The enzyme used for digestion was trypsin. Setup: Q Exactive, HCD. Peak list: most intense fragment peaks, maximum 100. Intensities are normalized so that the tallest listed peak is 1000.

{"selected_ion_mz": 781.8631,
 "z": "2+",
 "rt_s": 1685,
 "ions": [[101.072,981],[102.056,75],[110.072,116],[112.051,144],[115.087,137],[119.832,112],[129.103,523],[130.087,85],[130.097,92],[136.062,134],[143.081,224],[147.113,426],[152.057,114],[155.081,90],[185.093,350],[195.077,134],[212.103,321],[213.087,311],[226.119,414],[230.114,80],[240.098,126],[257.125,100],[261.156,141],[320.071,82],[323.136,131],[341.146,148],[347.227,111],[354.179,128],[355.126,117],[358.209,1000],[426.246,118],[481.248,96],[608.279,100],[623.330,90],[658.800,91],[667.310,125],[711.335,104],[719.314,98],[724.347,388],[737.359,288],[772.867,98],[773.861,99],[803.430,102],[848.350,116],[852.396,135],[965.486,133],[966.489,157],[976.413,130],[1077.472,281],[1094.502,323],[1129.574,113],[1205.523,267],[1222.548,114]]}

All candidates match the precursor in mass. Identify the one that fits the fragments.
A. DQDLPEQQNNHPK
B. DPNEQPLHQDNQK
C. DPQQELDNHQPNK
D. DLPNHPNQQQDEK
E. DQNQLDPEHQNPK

DPQQELDNHQPNK (C). b and y ion matches: 3 for A, 3 for B, 14 for C, 2 for D and 6 for E.

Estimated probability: 0.99
Peak labels:
Q immonium 101.072
E immonium 102.056
H immonium 110.072
y1-H2O 129.103
y1-NH3 130.087
y1 147.113
a2 185.093
b2-H2O 195.077
int. PN 212.103
b2 213.087
int. PQ 226.119
int. QQ 257.125
y2 261.156
b3-H2O 323.136
b3 341.146
int. PQQ 354.179
y3 358.209
y5 623.330
y11-NH3^2 667.310
b6 711.335
y12^2 724.347
y6 737.359
precursor-H2O^2 772.867
y7 852.396
y8 965.486
y8+i 966.489
b9 1077.472
y9 1094.502
b10 1205.523